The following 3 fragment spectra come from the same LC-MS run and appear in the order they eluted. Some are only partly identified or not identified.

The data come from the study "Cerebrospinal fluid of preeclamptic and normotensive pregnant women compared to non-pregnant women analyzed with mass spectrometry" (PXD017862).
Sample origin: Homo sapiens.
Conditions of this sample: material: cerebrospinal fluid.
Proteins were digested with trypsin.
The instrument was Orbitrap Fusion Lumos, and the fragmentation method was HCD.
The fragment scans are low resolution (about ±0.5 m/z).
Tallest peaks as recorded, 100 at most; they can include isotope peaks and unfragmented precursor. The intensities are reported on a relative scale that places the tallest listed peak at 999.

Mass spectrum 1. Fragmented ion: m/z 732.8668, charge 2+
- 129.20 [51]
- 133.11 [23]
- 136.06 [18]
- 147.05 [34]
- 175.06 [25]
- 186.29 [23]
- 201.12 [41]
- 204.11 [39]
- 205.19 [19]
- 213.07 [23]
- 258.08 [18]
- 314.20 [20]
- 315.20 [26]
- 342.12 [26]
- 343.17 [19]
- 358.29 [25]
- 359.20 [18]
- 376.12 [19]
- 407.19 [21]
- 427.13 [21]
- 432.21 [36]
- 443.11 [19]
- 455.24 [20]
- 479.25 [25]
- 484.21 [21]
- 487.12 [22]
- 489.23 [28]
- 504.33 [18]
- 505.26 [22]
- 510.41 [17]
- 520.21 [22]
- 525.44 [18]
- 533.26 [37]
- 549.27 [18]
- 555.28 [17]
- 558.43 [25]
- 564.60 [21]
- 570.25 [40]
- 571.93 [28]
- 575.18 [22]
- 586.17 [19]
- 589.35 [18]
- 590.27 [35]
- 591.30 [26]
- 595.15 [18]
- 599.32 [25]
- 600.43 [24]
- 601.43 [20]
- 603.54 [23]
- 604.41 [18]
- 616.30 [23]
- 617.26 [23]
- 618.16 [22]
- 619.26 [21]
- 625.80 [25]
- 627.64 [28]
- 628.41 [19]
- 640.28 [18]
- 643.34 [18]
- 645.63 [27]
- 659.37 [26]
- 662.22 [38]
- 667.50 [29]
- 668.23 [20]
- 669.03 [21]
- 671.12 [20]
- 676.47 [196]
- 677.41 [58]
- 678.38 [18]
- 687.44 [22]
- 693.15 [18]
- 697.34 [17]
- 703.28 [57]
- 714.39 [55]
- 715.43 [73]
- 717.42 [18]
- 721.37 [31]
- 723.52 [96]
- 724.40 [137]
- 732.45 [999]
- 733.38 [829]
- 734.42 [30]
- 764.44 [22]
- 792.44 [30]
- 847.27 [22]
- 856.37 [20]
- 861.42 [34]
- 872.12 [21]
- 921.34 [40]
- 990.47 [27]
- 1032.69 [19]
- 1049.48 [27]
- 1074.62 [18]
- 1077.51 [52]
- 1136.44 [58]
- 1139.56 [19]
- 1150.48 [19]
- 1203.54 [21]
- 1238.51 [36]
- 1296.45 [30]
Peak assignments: y1 (147.05), y2 (204.11), y4 (479.25), y5 (616.30), y6 (703.28), y10 (1139.56), y12^2+ (676.47), b4 (455.24), y3-H2O (314.20), a4 (427.13), a5 (484.21), parent-H2O^2+ (723.52)
Plausible peptides: {"IPN[Deamidated]EGHISHFQGK": 0.98}

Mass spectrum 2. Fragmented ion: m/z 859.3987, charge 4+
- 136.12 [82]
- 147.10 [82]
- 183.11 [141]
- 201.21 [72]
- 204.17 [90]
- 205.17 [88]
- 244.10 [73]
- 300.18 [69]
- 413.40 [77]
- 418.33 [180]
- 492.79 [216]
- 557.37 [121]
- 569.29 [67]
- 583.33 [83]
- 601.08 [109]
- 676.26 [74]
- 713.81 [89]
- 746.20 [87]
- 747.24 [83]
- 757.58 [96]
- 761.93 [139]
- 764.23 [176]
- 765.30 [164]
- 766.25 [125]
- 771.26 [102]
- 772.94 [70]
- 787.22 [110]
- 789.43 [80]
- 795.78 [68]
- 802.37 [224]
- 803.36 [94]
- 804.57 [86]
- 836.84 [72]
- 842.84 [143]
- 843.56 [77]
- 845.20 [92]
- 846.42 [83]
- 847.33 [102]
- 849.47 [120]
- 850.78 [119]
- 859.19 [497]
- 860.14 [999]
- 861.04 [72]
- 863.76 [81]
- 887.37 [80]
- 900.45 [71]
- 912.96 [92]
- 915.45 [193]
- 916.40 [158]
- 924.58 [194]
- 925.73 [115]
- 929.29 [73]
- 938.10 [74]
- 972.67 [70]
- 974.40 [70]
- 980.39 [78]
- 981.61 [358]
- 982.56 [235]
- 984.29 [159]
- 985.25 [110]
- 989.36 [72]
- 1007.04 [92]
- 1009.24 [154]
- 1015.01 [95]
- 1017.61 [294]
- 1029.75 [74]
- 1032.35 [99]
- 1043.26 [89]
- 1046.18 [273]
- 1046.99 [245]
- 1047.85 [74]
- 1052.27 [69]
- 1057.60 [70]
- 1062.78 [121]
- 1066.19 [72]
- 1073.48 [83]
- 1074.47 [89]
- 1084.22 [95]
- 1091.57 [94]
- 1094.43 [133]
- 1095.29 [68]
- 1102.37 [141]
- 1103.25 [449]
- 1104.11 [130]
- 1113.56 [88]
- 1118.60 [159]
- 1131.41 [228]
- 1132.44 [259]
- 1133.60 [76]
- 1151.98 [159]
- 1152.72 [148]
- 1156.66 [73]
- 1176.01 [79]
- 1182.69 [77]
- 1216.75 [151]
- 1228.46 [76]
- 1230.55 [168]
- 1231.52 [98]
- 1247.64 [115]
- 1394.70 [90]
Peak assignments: y1 (147.10), y4 (418.33), y6 (676.26), y14^2+ (772.94), y18^2+ (981.61), y19^2+ (1046.18), y20^2+ (1102.37), y21^2+ (1151.98), b7 (802.37), b8 (915.45), b10 (1131.41), b11 (1230.55), b18^2+ (1009.24), b15-H2O^2+ (849.47), y11 or y22^2+ (1216.75), b7 iso1 (803.36), b11 iso1 (1231.52)
Plausible peptides: {"HSGFEDELSEVLEN[Deamidated]QSSQAELKEAVEEPSSK via the M+1 peak": 0.75, "HSGFEDELSEVLENQSSQ[Deamidated]AELKEAVEEPSSK via the M+1 peak": 0.15}

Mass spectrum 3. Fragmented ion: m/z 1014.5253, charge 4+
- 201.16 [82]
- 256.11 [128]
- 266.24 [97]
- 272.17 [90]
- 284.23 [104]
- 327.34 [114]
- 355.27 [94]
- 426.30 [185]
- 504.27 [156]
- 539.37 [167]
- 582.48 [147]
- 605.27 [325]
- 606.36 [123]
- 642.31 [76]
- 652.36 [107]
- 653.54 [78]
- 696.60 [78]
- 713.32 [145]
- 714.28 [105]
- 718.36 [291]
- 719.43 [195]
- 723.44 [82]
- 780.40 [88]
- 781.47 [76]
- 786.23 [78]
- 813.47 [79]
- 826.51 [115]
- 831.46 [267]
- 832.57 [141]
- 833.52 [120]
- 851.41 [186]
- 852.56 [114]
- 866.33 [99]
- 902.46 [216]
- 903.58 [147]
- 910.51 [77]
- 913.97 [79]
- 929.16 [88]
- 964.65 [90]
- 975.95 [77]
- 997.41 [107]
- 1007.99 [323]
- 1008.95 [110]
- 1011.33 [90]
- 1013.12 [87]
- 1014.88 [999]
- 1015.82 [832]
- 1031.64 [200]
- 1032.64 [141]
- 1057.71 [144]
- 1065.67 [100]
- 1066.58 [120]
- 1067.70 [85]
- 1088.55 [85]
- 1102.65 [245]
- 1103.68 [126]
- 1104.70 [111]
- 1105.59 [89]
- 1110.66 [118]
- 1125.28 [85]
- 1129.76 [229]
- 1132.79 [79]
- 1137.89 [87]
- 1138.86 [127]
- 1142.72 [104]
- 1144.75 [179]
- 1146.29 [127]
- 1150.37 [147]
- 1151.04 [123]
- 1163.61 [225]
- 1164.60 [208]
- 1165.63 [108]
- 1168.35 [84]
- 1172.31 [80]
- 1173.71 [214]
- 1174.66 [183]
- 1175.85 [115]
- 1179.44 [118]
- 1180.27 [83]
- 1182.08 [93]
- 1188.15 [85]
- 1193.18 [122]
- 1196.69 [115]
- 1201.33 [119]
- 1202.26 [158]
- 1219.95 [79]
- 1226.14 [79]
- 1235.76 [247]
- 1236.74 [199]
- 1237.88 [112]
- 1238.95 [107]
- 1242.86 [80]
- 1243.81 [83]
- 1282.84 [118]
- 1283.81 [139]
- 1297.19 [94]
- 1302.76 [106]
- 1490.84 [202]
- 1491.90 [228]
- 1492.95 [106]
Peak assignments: y4 (504.27), y5 (605.27), y6 (718.36), y7 (831.46), y8 (902.46), y9 (1031.64), y10 (1102.65), y11 (1173.71), y12 (1302.76), y22^2+ (1150.37), y25^2+ (1282.84), y36^3+ (1243.81), b5 (426.30), b6 (539.37), b7 (652.36), b8 (780.40), b10 (964.65), b15 (1491.90), y7-H2O (813.47), b3 or y2-H2O (256.11), y5 iso1 (606.36), y7 iso1 (832.57), y8 iso1 (903.58), y9 iso1 (1032.64), y10 iso1 (1103.68), y11 iso1 (1174.66), b15 iso1 (1492.95)
Plausible peptides: {"ALAAVLLQALDR[Deamidated]PASPPAPSGSQQGPEEEAAEALLTETVR": 0.55, "ALAAVLLQALDRPASPPAPSGSQQ[Deamidated]GPEEEAAEALLTETVR": 0.10, "ALAAVLLQALDRPASPPAPSGSQ[Deamidated]QGPEEEAAEALLTETVR": 0.10, "ALAAVLLQALDRPASPPAPSGSQQGPEEEAAEALLTETVR via the M+1 peak": 0.10}